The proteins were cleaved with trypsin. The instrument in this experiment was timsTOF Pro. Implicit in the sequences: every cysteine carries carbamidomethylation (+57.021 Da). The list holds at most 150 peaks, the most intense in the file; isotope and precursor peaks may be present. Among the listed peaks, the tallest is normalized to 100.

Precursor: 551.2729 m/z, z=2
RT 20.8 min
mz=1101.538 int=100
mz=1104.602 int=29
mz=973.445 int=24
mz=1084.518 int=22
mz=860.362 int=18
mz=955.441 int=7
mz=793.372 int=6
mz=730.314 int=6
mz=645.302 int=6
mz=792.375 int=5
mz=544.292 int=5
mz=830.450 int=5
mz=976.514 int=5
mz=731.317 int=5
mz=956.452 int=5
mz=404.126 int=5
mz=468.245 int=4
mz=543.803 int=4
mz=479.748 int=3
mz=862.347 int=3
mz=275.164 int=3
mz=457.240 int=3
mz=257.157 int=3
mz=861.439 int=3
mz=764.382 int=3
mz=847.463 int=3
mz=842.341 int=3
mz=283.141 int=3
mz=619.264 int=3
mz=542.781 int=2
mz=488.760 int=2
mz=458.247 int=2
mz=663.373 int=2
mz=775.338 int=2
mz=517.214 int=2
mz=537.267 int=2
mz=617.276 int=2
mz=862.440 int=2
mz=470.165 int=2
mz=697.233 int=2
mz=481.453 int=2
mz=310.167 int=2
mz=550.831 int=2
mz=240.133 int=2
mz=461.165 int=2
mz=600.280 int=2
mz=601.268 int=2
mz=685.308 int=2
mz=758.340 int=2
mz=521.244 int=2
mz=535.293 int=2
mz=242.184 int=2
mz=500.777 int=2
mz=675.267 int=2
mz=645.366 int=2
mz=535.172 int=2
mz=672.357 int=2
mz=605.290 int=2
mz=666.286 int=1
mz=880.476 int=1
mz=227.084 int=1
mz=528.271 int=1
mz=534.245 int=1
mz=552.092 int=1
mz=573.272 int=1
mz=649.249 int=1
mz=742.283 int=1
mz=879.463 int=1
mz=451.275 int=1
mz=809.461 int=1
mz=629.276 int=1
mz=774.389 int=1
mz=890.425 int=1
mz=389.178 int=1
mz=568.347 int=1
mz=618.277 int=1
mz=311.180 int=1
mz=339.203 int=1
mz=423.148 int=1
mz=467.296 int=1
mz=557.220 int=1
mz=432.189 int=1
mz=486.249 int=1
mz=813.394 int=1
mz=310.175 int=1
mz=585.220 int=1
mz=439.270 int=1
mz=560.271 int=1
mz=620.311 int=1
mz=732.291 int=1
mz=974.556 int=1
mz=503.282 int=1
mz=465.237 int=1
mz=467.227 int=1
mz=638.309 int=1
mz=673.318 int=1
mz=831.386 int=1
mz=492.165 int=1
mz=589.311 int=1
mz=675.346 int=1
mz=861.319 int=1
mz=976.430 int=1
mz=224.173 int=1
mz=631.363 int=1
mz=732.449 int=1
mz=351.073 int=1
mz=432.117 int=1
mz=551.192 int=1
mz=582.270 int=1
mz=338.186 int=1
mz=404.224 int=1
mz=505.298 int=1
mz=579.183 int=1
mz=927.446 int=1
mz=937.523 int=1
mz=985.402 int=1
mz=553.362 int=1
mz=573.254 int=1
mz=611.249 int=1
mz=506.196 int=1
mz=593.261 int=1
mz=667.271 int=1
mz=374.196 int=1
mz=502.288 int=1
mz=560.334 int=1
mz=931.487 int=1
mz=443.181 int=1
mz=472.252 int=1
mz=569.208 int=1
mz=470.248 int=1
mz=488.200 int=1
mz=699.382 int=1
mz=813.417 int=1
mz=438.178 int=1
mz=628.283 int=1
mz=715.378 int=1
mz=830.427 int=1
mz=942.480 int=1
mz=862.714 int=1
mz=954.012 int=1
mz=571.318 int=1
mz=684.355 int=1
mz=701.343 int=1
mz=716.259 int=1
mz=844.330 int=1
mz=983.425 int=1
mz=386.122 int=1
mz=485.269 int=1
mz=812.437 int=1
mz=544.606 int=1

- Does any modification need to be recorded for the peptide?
  No reportable modification.

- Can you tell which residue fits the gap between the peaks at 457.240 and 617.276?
  The residue mass of cysteine (C) with carbamidomethylation is 160.031, which matches the gap of 160.036.

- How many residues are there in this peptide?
  8 residues long.

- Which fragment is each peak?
  y2 +YK (310.175) | y3 +F (457.240) | y4 +C (617.276) | y6 +EN (860.362) | y7 +L (973.445) | b2 +KL (242.184) | b4 +EN (485.269) | b5 +C (645.302) | b6 +F (792.375) | b7 +Y (955.441) | y6-H2O (842.341) | b2-H2O (224.173) | b4-NH3 (468.245) | b5-NH3 (628.283) | b6-NH3 (775.338) | a6 (764.382) | a7 (927.446) | parent (1101.538) | internal ENC (404.126) | internal ENCF (551.192) | y4 M+1 (618.277) | b7 M+1 (956.452)

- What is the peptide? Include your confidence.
  KLENCFYK, very high, 99%

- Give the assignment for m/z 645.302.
  The peak at m/z 645.302 belongs to b5, i.e. the first 5 residues (KLENC), charge 1+.

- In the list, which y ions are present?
  y2, y3, y4, y6 and y7.